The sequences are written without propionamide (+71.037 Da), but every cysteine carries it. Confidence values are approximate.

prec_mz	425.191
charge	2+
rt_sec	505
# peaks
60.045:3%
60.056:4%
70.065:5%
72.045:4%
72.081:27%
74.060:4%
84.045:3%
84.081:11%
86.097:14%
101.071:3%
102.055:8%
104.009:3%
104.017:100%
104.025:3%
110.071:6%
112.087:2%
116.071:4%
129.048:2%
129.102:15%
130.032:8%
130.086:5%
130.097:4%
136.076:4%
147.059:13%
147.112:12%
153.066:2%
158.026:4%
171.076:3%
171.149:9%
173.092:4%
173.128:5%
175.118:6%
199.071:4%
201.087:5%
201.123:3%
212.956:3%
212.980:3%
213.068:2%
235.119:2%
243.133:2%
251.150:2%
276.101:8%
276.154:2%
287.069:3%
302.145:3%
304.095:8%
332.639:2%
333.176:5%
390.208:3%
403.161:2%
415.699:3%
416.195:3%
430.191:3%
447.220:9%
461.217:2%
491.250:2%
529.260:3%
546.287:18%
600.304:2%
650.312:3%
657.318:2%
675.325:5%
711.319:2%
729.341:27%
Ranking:
- CEVNGEK 0.99
Modified residues: only the fixed ones
Calculated monoisotopic mass: 848.3698 Da
Matched intensity: 36%
Bonds covered: 6 of 6
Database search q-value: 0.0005
Stretches of unproven order: none
Labelled peaks: 72.081 -> immonium V | 84.045 -> immonium E-H2O | 84.081 -> immonium K-NH3 | 102.055 -> immonium E | 129.102 -> y1-H2O | 130.086 -> y1-NH3 | 147.059 -> a1 | 147.112 -> y1 | 276.101 -> a2 | 276.154 -> y2 | 304.095 -> b2 | 333.176 -> y3 | 403.161 -> b3 | 430.191 -> y4-NH3 | 447.220 -> y4 | 529.260 -> y5-NH3 | 546.287 -> y5 | 657.318 -> y6-H2O | 675.325 -> y6

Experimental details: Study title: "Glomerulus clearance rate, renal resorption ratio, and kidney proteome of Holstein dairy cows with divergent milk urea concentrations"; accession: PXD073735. Material from Bos taurus was analysed. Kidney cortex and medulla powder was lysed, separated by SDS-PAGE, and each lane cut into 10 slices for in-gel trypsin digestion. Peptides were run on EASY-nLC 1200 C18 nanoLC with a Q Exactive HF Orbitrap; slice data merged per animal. Sample details: strain: German Holstein; material: kidney cortex and medulla; medium: total mixed ration, 15% crude protein. Proteolysis: trypsin. Instrument of acquisition: Q Exactive HF.